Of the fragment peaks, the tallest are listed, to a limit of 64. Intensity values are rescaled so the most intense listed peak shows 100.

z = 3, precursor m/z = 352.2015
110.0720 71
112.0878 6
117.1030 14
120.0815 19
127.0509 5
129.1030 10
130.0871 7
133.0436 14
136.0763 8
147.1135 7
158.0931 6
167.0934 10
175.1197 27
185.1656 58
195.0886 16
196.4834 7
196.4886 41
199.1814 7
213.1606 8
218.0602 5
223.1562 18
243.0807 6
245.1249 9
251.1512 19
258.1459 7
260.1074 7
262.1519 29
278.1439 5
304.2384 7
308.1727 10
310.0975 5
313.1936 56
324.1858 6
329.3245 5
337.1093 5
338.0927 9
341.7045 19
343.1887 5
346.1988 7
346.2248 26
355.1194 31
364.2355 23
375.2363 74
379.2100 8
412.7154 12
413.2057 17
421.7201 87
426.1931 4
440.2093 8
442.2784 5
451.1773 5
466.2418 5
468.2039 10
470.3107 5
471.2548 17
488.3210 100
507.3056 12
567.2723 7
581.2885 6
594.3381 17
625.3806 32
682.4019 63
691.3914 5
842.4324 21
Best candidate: LVC[Carbamidomethyl]GHIISR 99%
Modified residues: carbamidomethylation on C3 | Monoisotopic mass: 1053.5753 Da | Precursor mass error: +6.9 ppm | Share of listed intensity explained: 76% | Protein's organism: Homo sapiens | Measured neutral mass: 1053.583 Da | Order not fixed by the main ion series: none
Peak annotations: immonium H at 110.0720 | immonium R-NH3 at 112.0878 | immonium C(cam) at 133.0436 | y1-NH3 at 158.0931 | internal GH-CO at 167.0934 | y1 at 175.1197 | a2 at 185.1656 | internal GH at 195.0886 | b2 at 213.1606 | internal C[Carbamidomethyl]G at 218.0602 | internal HI-CO at 223.1562 | y2-NH3 at 245.1249 | internal HI at 251.1512 | internal VC[Carbamidomethyl] at 260.1074 | y2 at 262.1519 | internal GHI at 308.1727 | y5^2 at 313.1936 | y6^2 at 341.7045 | precursor-H2O^3 at 346.1988 | internal C[Carbamidomethyl]GH at 355.1194 | internal HII at 364.2355 | y3 at 375.2363 | y7-H2O^2 at 412.7154 | y7-NH3^2 at 413.2057 | y7^2 at 421.7201 | internal C[Carbamidomethyl]GHI at 468.2039 | y4-H2O at 470.3107 | y8^2 at 471.2548 | y4 at 488.3210 | b5 at 567.2723 | y5 at 625.3806 | y6 at 682.4019 | y7 at 842.4324

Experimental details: The sample was obtained from Homo sapiens. Recorded for this sample: strain: HEK293; material: cells; fraction: 13. Protease: trypsin. Method used for fragmentation: HCD.